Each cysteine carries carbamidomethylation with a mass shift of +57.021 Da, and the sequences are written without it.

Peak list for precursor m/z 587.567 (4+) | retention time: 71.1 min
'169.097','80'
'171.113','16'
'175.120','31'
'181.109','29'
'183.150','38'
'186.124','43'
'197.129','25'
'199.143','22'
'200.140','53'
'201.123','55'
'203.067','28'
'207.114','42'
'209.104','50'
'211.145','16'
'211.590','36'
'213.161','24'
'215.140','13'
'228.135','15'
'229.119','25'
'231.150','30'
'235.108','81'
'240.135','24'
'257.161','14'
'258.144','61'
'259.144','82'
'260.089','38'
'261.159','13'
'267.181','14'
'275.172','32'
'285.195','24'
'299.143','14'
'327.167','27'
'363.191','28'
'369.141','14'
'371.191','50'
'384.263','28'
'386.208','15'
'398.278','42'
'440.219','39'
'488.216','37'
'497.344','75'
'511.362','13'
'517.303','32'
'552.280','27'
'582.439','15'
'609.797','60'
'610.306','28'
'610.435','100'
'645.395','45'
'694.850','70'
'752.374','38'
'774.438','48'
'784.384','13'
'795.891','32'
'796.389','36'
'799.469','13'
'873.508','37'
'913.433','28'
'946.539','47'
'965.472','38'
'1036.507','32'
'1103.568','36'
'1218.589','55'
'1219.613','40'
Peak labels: 275.172 y2 +QK; 517.303 y4 +LE; 645.395 y5 +K; 774.438 y6 +E; 873.508 y7 +V; 1103.568 y9 +DD; 552.280 y9(2+); 1218.589 y10 +D; 609.797 y10(2+); 694.850 y12(2+) +GL; 752.374 y13(2+) +D; 795.891 y14(2+) +S; 186.124 b2 +GK; 285.195 b3 +V; 384.263 b4 +V; 497.344 b5 +L; 610.435 b6 +L; 257.161 y2-18; 258.144 y2-17; 386.208 y3-18; 169.097 b2-17; 267.181 b3-18; 582.439 a6; 171.113 internal GL; 199.143 internal VV; 201.123 internal LD-28; 203.067 internal SD; 207.114 internal FS-28; 213.161 internal VL; 229.119 internal LD; 235.108 internal FS; 260.089 internal SDG; 261.159 internal LF; 371.191 internal LEQ; 796.389 y14(2+) 13C
Putative IDs:
* GKVVLLFSDGLDDDVEKLEQK (confidence 99%)
Calculated mass: 2346.2319 Da
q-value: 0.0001
Protein: Collagen alpha-6(VI) chain (COL6A6, A6NMZ7)
Location: 1296-1316
Protein's organism: Homo sapiens
Measured neutral mass: 2346.239 Da
Order taken from the database: G1-K2, G10-L11, L18-E19, Q20-K21

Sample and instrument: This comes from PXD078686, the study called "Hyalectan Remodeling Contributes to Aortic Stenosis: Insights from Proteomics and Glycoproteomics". Taxonomy: Homo sapiens. Human aortic valve leaflets from heart transplant donors (controls) and from patients with calcific aortic valve disease, the latter split into noncalcified and calcified regions, were profiled by extracellular matrix proteomics to study hyalectan remodelling. This dataset holds the guanidine hydrochloride (core matrisome) extracts. The sample: material: aortic valve leaflet; extract: 4 M guanidine hydrochloride extract (core matrisome), deglycosylated. The peptides come from proteins digested with trypsin. The peptide ions were fragmented by HCD; the mass spectrometer was Q Exactive HF.